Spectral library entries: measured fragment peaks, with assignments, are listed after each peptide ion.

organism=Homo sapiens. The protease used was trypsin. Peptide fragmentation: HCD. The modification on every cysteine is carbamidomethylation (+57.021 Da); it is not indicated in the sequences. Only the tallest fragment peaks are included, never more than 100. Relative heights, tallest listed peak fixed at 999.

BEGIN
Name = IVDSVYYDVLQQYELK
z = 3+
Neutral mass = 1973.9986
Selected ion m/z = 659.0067
101.07 : 352 immonium Q
102.06 : 150 immonium E
104.05 : 125
110.07 : 210
120.08 : 517
129.07 : 68
129.10 : 646 y(1)-H2O
130.07 : 126
130.09 : 270 y(1)-NH3
131.12 : 57
136.08 : 999 immonium Y
147.11 : 470 y(1)
155.08 : 72
159.09 : 89
159.11 : 64 internal-SV-CO
173.13 : 252
175.12 : 174
180.10 : 64
183.11 : 135
185.16 : 643 a(2)
187.11 : 121 internal-SV
187.14 : 67
197.13 : 62
200.14 : 81
201.12 : 228
203.07 : 62 internal-DS
213.16 : 335 b(2)
215.10 : 65 internal-VD
215.14 : 61
229.12 : 61
233.16 : 66
240.10 : 70
240.13 : 86
242.15 : 201 internal-LQ
257.12 : 65 internal-QQ
257.16 : 106
258.14 : 156
260.20 : 274 y(2)
261.13 : 116
275.17 : 123
279.10 : 155 internal-YD
284.12 : 221 internal-VDS-H2O
293.11 : 116 internal-YE
299.14 : 91 internal-YY-CO
302.13 : 137 internal-VDS
327.13 : 61 internal-YY
328.19 : 98 b(3)
359.20 : 176
360.20 : 81
371.23 : 103 y(3)-H2O
374.21 : 124
383.19 : 75
388.26 : 101
389.24 : 111 y(3)
395.71 : 76 y(6)-H2O(2+)
397.21 : 170 b(4)-H2O
403.16 : 105 internal-QYE-H2O
415.22 : 152 b(4)
421.17 : 77 internal-QYE
442.16 : 195 internal-YYD
465.20 : 90 internal-DSVY
486.29 : 75
496.27 : 130 b(5)-H2O
501.34 : 116
514.29 : 116
532.21 : 62
533.29 : 84
552.30 : 237 y(4)
578.28 : 67
622.29 : 62
628.26 : 63
644.29 : 59
648.37 : 148
649.37 : 79
654.78 : 103
662.34 : 72 y(5)-H2O
663.33 : 140 y(5)-NH3
677.35 : 117 b(6)
680.36 : 211 y(5)
697.46 : 147
709.31 : 74
719.31 : 69
745.46 : 68
761.46 : 313
790.41 : 118 y(6)-H2O
791.40 : 324 y(6)-NH3
796.53 : 85
808.42 : 439 y(6)
820.84 : 104
829.85 : 165
860.53 : 140
886.45 : 68
921.50 : 402 y(7)
934.40 : 78
937.43 : 86 b(8)-H2O
952.41 : 78
955.44 : 128 b(8)
1020.56 : 75 y(8)
1135.59 : 123 y(9)
1298.64 : 64
END
Probability correct: 0.99